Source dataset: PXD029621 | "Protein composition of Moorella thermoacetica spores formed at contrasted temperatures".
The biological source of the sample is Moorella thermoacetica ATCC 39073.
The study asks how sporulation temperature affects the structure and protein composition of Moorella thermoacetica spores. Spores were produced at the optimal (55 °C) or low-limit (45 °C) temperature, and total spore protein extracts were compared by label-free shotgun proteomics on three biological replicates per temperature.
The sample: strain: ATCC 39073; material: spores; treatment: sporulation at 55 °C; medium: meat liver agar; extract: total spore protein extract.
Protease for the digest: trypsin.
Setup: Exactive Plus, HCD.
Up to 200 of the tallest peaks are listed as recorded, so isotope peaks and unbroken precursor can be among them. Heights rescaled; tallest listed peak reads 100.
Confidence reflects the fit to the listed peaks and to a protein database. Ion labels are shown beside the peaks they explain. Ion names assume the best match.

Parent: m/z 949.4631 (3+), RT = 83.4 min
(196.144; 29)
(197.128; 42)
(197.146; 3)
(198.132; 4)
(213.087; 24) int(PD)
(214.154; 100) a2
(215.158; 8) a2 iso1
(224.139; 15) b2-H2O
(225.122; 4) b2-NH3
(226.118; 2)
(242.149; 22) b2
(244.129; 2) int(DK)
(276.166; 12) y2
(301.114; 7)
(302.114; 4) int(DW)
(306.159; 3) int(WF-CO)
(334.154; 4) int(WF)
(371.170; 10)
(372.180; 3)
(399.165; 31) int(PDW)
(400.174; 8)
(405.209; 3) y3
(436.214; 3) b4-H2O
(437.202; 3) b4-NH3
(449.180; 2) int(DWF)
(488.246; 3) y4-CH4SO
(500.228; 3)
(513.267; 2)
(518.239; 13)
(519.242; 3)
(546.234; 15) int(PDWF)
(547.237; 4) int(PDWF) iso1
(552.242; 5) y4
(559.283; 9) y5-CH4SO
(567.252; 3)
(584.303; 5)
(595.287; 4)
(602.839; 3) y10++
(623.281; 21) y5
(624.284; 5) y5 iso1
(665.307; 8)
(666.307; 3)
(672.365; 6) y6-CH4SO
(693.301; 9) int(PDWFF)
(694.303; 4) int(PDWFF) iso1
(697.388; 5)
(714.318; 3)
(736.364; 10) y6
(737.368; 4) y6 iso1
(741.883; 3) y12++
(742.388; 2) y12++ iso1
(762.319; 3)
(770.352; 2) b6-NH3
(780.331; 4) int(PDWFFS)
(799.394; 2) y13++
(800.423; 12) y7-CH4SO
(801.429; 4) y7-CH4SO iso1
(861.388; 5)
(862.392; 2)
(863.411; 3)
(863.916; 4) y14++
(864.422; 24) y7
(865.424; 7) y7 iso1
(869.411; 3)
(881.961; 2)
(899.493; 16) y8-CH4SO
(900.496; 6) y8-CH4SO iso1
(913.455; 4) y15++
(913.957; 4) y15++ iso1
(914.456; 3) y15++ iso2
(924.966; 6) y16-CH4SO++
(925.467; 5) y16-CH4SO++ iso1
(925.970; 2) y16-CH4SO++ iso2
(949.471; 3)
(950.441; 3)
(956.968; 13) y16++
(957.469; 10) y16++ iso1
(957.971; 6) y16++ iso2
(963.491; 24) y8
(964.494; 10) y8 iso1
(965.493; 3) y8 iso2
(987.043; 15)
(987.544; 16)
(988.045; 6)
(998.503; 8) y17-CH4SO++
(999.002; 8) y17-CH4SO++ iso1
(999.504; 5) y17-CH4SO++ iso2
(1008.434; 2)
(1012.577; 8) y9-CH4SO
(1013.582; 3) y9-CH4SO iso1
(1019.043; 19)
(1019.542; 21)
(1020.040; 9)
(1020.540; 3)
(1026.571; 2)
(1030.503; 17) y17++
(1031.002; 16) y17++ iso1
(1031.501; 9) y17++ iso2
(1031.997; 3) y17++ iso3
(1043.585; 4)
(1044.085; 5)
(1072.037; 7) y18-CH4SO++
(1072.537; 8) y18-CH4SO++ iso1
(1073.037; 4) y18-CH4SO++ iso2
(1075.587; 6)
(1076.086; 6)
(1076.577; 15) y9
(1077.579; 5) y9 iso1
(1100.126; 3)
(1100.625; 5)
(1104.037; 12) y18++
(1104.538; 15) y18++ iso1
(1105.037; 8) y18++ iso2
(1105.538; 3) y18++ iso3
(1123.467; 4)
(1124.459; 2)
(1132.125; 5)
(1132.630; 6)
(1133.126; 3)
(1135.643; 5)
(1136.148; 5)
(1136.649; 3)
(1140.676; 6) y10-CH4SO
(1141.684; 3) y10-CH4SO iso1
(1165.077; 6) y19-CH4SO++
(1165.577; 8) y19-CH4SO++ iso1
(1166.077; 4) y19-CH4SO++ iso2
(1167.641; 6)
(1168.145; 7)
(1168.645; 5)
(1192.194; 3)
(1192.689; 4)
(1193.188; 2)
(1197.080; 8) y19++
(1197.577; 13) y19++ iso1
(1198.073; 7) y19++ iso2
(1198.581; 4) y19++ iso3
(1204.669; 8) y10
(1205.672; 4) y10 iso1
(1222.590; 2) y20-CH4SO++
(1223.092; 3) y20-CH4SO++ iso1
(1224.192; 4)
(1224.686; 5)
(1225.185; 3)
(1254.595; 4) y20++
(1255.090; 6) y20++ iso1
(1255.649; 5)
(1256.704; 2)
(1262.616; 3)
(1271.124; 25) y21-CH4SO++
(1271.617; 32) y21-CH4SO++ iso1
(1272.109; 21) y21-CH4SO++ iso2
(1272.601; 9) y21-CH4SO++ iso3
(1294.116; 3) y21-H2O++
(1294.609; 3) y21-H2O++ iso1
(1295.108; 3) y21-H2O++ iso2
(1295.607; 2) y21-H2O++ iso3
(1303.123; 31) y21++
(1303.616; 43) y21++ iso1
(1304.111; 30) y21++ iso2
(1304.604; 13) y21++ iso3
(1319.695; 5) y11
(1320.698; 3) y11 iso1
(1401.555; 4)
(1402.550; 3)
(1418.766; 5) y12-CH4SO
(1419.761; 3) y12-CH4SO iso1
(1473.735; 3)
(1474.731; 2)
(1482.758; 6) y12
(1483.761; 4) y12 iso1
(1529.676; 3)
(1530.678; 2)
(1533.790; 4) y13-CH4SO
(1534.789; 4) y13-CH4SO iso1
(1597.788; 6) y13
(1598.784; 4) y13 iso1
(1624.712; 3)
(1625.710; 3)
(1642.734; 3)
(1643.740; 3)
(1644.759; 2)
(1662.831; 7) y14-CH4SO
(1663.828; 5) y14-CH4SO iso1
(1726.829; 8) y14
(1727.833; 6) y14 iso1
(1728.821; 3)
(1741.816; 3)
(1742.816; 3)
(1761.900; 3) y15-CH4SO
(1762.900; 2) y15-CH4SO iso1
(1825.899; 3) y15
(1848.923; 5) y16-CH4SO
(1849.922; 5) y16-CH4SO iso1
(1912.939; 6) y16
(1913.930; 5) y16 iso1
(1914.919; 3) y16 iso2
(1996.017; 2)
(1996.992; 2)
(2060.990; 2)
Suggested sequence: QIPDWFFSVEDYDKIVQIAM[+15.9949]ETR
Confidence in the match: confident, 99%
Modified residues: oxidation on M20; Share of listed intensity explained: 71%; Bond coverage: 20 of 22; Source protein: Carbon monoxide dehydrogenase/acetyl-CoA synthase subunit alpha (P27988); Position in protein: 287-309; Taxon: Moorella thermoacetica; Neutral mass: 2845.367 Da; Stretches of unproven order: Q1-I2, T22-R23